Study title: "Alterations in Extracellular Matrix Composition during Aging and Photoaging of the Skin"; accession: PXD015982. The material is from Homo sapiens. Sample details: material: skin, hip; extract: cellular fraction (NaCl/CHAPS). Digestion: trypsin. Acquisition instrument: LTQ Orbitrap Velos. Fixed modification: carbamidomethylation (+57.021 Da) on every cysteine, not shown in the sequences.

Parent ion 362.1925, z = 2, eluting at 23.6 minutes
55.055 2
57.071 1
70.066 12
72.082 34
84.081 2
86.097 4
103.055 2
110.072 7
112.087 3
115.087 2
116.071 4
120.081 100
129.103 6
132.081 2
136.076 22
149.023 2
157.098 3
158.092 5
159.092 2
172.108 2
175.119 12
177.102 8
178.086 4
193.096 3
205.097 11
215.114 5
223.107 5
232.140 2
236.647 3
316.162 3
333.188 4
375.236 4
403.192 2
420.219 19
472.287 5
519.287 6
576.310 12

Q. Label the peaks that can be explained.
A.
mz,ion
175.119,y1 +R
232.140,y2 +G
333.188,y3 +T
420.219,y4 +S
519.287,y5 +V
576.310,y6 +G
205.097,b2 +FG
158.092,y1-NH3
215.114,y2-NH3
316.162,y3-NH3
403.192,y4-NH3
177.102,a2
129.103,internal-GV-CO
157.098,internal-GV
72.082,imm V
112.087,imm R-NH3
120.081,imm F

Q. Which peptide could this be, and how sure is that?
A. FGVSTGR
Chance of being right: 99%

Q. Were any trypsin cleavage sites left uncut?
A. No missed sites.

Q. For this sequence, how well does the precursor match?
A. Referenced to the computed m/z of 362.1928, the error is -1.0 ppm.

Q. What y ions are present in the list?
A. y1, y2, y3, y4, y5 and y6.

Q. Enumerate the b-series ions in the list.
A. b2.